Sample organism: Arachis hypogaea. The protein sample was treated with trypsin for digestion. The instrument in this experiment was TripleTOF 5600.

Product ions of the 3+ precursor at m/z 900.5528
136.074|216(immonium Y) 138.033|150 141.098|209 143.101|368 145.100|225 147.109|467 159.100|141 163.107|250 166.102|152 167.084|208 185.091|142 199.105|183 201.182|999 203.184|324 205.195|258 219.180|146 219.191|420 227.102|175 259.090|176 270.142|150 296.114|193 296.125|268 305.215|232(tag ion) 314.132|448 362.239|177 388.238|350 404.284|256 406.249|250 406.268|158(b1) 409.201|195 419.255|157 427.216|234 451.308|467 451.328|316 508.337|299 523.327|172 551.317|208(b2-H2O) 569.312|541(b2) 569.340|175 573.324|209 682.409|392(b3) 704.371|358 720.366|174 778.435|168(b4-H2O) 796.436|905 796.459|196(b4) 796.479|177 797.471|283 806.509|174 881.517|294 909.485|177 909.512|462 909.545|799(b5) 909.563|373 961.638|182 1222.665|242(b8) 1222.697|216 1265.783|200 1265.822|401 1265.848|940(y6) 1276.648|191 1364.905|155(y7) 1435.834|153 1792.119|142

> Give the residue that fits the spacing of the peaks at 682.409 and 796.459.
The spacing comes out at 114.050. That corresponds to asparagine (N), residue mass 114.043.

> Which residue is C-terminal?
K (lysine).

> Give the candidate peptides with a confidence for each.
[iTRAQ8plex]-TYLNLPSEIVPATLK[iTRAQ8plex]K[iTRAQ8plex] (prob. 0.99)

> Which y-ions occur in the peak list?
y6 and y7.

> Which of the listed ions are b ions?
b1, b2, b3, b4, b5 and b8.

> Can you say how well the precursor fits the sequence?
The m/z should be 900.5540 in theory, so the error is -1.3 ppm.

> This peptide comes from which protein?
Plectin/eS10 N-terminal domain-containing protein (Ahy_A03g012680, A0A445DU58), residues 78 to 93 (other genes whose proteins hold it: 4).